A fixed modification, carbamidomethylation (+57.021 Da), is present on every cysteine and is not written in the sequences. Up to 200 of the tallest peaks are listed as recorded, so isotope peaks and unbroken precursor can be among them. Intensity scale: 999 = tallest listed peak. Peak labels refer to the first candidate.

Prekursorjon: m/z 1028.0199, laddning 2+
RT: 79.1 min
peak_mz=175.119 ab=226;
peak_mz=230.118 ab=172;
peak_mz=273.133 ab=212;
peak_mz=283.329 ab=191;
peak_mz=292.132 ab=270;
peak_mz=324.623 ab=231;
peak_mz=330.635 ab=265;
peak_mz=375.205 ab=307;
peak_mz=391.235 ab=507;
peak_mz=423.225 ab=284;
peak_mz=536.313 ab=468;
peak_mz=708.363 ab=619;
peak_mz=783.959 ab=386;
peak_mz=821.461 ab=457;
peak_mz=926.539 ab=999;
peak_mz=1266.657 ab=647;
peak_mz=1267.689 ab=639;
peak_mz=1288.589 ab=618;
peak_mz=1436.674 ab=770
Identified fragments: y3 at 391.235, y8 at 926.539, y11 at 1266.657, b3 at 375.205, b12 at 1436.674, internal PPLD at 423.225, internal PPLDL at 536.313
Hits: {"FINWNNPNEPPLDLPFK": 0.90}
Modified residues: none | Formula: C98H139N23O26 | Calculated monoisotopic mass: 2054.0262 Da | Matched intensity: 48% | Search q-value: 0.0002 | Precursor neutral mass: 2054.025 Da | Residues whose order the peaks leave open: F1-N3, W4-N6, P7-E9, P10-L12, D13-L14, P15-K17

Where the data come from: Species sampled: Candida albicans. Glass-bead lysis, then 12% SDS-PAGE with 8 gel fractions per lane and in-gel tryptic digestion. C18 nanoLC with a 92 min gradient on a Q Exactive, DDA top-10 HCD. Reinjections used exclusion lists of the most abundant peptides. The proteins were cleaved with trypsin. MS used: Q Exactive.